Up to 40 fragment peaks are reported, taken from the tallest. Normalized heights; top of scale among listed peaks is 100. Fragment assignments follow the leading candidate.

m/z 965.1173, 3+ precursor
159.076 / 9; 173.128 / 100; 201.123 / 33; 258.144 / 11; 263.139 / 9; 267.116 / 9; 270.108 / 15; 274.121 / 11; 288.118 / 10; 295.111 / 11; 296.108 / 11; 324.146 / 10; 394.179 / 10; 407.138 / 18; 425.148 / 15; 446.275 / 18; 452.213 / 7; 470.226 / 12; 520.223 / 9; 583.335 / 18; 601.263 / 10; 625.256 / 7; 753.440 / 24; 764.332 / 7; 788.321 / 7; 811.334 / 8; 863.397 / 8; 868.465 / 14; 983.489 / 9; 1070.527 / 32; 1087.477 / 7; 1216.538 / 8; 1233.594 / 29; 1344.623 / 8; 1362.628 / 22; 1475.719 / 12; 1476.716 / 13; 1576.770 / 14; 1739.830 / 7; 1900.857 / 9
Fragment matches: y(3)+ (446.275); y(4)+ (583.335); y(6)+ (753.440); y(7)+ (868.465); y(8)+ (983.489); y(9)+ (1070.527); y(10)+ (1233.594); y(11)+ (1362.628); y(12)+ (1475.719); y(13)+ (1576.770); y(14)+ (1739.830); b(2)+ (201.123); b(3)+ (258.144); y(11)-H2O+ (1344.623); b(5)-H2O+ (470.226); b(6)-H2O+ (601.263); b(7)-H2O+ (764.332); b(8)-H2O+ (863.397); a(2)+ (173.128); int(GT) (159.076); int(YV) (263.139); int(MY-CO) (267.116); int(GTE-H2O) (270.108); int(IC[Carbamidomethyl]) (274.121); int(GTE) (288.118); int(MY) (295.111); int(HW) (324.146); int(MYV) (394.179); int(C[Carbamidomethyl]YT-H2O) (407.138); int(C[Carbamidomethyl]YT) (425.148); y(12)+ M+1 (1476.716)
Sequence: SLGTEMYVIC[Carbamidomethyl]YTLEYSDDGLHWIK
Estimated probability: 0.99
Share of listed intensity explained: 88%
Order not fixed by the main ion series: S1-L2, T4-C10, G19-L20, W22-K24

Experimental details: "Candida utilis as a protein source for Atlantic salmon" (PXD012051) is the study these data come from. This sample is of Salmo salar origin. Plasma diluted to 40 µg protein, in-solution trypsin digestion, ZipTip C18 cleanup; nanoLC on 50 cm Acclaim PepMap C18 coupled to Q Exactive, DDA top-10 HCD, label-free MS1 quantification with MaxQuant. Conditions of this sample: material: blood plasma. The digest was prepared with trypsin. Run on Q Exactive.